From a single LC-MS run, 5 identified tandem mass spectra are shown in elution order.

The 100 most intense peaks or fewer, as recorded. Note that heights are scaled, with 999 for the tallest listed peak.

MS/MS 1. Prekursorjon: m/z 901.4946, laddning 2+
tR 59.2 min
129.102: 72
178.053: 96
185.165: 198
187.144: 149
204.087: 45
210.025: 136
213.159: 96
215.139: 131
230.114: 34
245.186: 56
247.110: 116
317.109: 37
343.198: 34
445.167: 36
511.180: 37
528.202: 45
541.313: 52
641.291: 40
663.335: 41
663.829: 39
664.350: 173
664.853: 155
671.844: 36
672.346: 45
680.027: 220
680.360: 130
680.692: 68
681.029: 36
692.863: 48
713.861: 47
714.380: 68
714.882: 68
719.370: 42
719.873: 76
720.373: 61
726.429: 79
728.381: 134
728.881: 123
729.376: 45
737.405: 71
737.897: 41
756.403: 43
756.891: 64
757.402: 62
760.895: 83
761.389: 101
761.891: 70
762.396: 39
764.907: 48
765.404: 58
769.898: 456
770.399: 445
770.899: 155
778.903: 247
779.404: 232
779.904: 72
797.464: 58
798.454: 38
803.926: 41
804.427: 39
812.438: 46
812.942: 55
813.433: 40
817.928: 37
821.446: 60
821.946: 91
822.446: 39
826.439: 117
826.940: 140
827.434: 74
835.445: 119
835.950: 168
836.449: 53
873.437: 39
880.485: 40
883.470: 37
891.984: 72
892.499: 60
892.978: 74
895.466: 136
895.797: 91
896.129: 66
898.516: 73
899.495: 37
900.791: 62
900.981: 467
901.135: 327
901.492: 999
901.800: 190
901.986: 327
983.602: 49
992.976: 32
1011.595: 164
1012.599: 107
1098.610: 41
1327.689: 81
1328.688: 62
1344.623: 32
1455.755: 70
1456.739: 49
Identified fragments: 245.186 y2, 737.405 y15^2+, 213.159 b2, 541.313 b5, 726.429 b7, 797.464 b8, 898.516 b9, 1011.595 b10, 1098.610 b11, 1327.689 b13, 664.350 b13^2+, 692.863 b14^2+, 1455.755 b15, 728.381 b15^2+, 778.903 b16^2+, 835.445 b17^2+, 835.950 y17-17^2+, 880.485 b9-18, 719.370 b15-18^2+, 719.873 b15-17^2+, 769.898 b16-18^2+, 826.439 b17-18^2+, 826.940 b17-17^2+, 185.165 a2, 983.602 a10, 891.984 precursor-18^2+, 187.144 TI-28 internal, 215.139 TI internal, 230.114 GAT internal, 317.109 SND internal, 343.198 GATI internal, 664.853 b13^2+ iso1, 720.373 b15-17^2+ iso1, 728.881 b15^2+ iso1, 729.376 b15^2+ iso2, 770.399 b16-18^2+ iso1, 770.899 b16-18^2+ iso2, 779.404 b16^2+ iso1, 779.904 b16^2+ iso2, 836.449 y17-17^2+ iso1, 1012.599 b10 iso1, 1328.688 b13 iso1
Assignment: IVDGRGKATISNDGATIL selected as M+1 (99%)
Elemental formula: C76H133N23O27

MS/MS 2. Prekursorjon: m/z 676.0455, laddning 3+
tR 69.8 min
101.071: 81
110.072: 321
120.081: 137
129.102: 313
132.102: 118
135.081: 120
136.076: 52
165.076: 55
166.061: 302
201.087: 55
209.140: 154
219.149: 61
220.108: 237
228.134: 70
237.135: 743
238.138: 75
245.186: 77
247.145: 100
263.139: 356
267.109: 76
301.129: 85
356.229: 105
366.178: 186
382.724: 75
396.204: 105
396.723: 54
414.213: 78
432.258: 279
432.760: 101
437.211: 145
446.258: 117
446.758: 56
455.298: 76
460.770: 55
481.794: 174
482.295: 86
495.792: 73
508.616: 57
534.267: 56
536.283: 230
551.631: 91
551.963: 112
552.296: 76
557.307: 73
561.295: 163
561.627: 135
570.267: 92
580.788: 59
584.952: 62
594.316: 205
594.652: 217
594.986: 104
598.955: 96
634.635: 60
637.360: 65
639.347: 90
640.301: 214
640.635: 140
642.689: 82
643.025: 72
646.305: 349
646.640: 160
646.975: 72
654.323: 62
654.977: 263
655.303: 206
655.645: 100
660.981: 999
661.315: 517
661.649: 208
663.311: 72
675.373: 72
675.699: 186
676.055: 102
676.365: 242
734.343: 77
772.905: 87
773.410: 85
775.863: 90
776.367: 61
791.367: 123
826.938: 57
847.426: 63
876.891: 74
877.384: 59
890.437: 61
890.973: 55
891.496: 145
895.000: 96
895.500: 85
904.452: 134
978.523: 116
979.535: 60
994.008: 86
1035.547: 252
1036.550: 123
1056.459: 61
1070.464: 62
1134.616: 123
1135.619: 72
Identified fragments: 132.102 y1, 245.186 y2, 639.347 y5, 978.523 y8, 1035.547 y9, 1134.616 y10, 895.000 y17^2+, 642.689 y18^3+, 237.135 b2, 366.178 b3, 437.211 b4, 536.283 b5, 396.723 b8^2+, 891.496 b9, 446.258 b9^2+, 495.792 b10^2+, 637.360 b13^2+, 826.938 b16^2+, 890.973 b17^2+, 209.140 a2, 228.134 AGV internal, 356.229 VKAG internal, 734.343 PELHEQ internal, 101.071 Q immonium, 110.072 H immonium, 238.138 b2 iso1, 446.758 b9^2+ iso1, 643.025 y18^3+ iso1, 895.500 y17^2+ iso1, 979.535 y8 iso1, 1036.550 y9 iso1, 1135.619 y10 iso1
Assignment: VHEAVKAGVVGPELHEQLL selected as M+1 (99%)
Elemental formula: C91H149N25O27

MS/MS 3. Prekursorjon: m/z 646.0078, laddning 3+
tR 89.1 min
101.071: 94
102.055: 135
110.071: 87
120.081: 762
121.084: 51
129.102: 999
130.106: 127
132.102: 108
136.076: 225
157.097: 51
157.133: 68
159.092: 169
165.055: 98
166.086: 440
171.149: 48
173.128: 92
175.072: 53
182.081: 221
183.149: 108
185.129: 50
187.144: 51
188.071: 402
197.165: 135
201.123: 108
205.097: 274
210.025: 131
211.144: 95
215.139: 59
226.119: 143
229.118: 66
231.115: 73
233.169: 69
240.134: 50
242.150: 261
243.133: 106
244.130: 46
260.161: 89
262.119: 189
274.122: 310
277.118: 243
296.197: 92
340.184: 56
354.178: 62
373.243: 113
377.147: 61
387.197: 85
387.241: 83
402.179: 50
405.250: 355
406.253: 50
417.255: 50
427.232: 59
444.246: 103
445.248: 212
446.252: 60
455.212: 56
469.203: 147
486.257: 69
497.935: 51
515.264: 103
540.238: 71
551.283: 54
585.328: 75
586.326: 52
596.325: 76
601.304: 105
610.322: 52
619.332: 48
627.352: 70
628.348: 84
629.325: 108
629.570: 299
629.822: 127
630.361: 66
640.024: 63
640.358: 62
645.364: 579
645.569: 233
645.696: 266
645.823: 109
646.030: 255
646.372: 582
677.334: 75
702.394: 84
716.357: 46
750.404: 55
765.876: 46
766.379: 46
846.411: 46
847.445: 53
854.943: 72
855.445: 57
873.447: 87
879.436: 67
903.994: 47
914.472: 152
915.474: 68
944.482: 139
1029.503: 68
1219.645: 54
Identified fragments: 166.086 y1, 750.404 y6, 879.436 y7, 405.250 b3, 630.361 b5, 873.447 b7, 944.482 b8, 277.118 y2-18, 387.241 b3-18, 354.178 PQQ internal, 469.203 PQQD internal, 486.257 LEDK internal, 540.238 PQQDA internal, 101.071 Q immonium, 102.055 E immonium, 120.081 F immonium, 136.076 Y immonium, 121.084 F immonium iso1, 406.253 b3 iso1
Assignment: KYIPQQDALEDKIVEF (99%)
Elemental formula: C89H138N20O28

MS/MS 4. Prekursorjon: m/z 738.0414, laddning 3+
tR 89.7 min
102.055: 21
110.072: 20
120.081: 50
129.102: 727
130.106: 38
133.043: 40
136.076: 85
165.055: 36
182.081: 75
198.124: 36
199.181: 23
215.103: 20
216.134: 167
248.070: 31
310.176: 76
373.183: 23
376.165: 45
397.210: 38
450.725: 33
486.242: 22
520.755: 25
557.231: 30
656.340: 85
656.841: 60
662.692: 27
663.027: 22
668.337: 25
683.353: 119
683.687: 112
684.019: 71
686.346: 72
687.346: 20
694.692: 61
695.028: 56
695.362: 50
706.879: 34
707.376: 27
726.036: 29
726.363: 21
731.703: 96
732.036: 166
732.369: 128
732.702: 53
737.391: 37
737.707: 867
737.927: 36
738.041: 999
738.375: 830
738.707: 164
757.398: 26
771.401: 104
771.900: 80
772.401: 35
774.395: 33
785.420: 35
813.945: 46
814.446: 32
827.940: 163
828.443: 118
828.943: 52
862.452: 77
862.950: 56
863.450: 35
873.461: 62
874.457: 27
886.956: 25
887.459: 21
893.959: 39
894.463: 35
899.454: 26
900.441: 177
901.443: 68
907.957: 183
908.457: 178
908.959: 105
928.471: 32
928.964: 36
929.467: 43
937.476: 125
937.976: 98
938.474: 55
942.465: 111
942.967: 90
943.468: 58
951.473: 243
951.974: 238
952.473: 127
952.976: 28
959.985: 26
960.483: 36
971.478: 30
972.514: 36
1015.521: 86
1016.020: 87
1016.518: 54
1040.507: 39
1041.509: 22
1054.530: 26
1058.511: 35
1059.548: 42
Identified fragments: 182.081 y1, 310.176 y2, 397.210 y3, 1054.530 y8, 656.340 y11^2+, 694.692 y18^3+, 373.183 b3, 686.346 b6, 785.420 b7, 900.441 b8, 450.725 b8^2+, 971.478 b9, 486.242 b9^2+, 1058.511 b10, 706.879 b13^2+, 771.401 b14^2+, 827.940 b15^2+, 907.957 b16^2+, 951.473 b17^2+, 1015.521 b18^2+, 668.337 b6-18, 1040.507 b10-18, 520.755 b10-18^2+, 942.465 b17-18^2+, 102.055 a1, 731.703 precursor-18^3+, 732.036 precursor-17^3+, 737.707 precursor^3+, 198.124 SK-18 internal, 215.103 VD internal, 216.134 SK internal, 248.070 C(cam)S internal, 376.165 C(cam)SK internal, 133.043 C(cam) immonium, 136.076 Y immonium, 656.841 y11^2+ iso1, 687.346 b6 iso1, 695.028 y18^3+ iso1, 695.362 y18^3+ iso2, 707.376 b13^2+ iso1, 732.369 precursor-17^3+ iso1, 732.702 precursor-17^3+ iso2, 738.041 precursor^3+ iso1, 738.375 precursor^3+ iso2, 738.707 precursor^3+ iso3, 771.900 b14^2+ iso1, 772.401 b14^2+ iso2, 828.443 b15^2+ iso1, 828.943 b15^2+ iso2, 901.443 b8 iso1, 908.457 b16^2+ iso1, 908.959 b16^2+ iso2, 942.967 b17-18^2+ iso1, 943.468 b17-18^2+ iso2, 951.974 b17^2+ iso1, 952.473 b17^2+ iso2, 952.976 b17^2+ iso3, 1016.020 b18^2+ iso1, 1016.518 b18^2+ iso2, 1041.509 b10-18 iso1
Assignment: ESRIAEVDASVVREIC(cam)SKY selected as M+1 (99%)
Elemental formula: C93H155N27O33S

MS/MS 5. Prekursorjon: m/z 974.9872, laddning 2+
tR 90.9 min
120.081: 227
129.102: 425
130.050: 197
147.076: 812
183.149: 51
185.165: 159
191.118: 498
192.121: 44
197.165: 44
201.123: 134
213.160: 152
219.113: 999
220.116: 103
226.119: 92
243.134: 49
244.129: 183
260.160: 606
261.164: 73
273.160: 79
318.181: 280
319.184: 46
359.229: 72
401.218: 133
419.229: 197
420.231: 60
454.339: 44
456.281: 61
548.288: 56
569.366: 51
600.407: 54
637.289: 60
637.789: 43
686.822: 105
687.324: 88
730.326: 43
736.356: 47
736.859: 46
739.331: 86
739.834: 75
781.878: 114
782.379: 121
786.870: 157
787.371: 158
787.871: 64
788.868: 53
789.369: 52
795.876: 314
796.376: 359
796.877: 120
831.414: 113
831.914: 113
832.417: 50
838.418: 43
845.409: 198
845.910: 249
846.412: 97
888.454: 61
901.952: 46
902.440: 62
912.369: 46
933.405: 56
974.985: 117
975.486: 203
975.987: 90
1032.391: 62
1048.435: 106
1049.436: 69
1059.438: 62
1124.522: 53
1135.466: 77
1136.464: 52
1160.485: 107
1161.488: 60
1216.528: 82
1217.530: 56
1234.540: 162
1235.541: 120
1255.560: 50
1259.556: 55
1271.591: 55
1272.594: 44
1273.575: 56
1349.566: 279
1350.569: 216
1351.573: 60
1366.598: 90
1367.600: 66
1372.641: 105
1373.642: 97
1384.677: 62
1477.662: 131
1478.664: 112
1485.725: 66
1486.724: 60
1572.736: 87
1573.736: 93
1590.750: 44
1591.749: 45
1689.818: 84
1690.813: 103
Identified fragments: 147.076 y1, 260.160 y2, 359.229 y3, 600.407 y5, 219.113 b2, 318.181 b3, 419.229 b4, 933.405 b8, 1048.435 b9, 1135.466 b10, 1234.540 b11, 1349.566 b12, 1477.662 b13, 739.331 b13^2+, 1590.750 b14, 795.876 b14^2+, 1689.818 b15, 845.409 b15^2+, 901.952 b16^2+, 130.050 y1-17, 243.134 y2-17, 401.218 b4-18, 548.288 b5-18, 1216.528 b11-18, 730.326 b13-18^2+, 1572.736 b14-18, 786.870 b14-18^2+, 191.118 a2, 974.985 precursor^2+, 185.165 IV-28 internal, 201.123 VT internal, 213.160 IV internal, 244.129 DK internal, 454.339 KIVI internal, 456.281 VDKI internal, 120.081 F immonium, 192.121 a2 iso1, 220.116 b2 iso1, 261.164 y2 iso1, 319.184 b3 iso1, 420.231 b4 iso1, 739.834 b13^2+ iso1, 787.371 b14-18^2+ iso1, 787.871 b14-18^2+ iso2, 796.376 b14^2+ iso1, 796.877 b14^2+ iso2, 845.910 b15^2+ iso1, 846.412 b15^2+ iso2, 975.486 precursor^2+ iso1, 975.987 precursor^2+ iso2, 1049.436 b9 iso1, 1136.464 b10 iso1, 1217.530 b11-18 iso1, 1235.541 b11 iso1, 1350.569 b12 iso1, 1351.573 b12 iso2, 1478.664 b13 iso1, 1573.736 b14-18 iso1, 1591.749 b14 iso1, 1690.813 b15 iso1
Assignment: AFVTFDDHDSVDKIVIQ (99%)
Elemental formula: C88H133N21O29

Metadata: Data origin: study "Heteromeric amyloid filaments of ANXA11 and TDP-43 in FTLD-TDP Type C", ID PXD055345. Origin (species): Homo sapiens. Conditions of this sample: material: prefrontal cortex, sarkosyl-insoluble filament extract; clinical group: FTLD-TDP type C; extract: sarkosyl-insoluble, chymotrypsin digest; fraction: 3. Digestion: chymotrypsin. Mass spectrometer Q Exactive Plus, fragmentation HCD.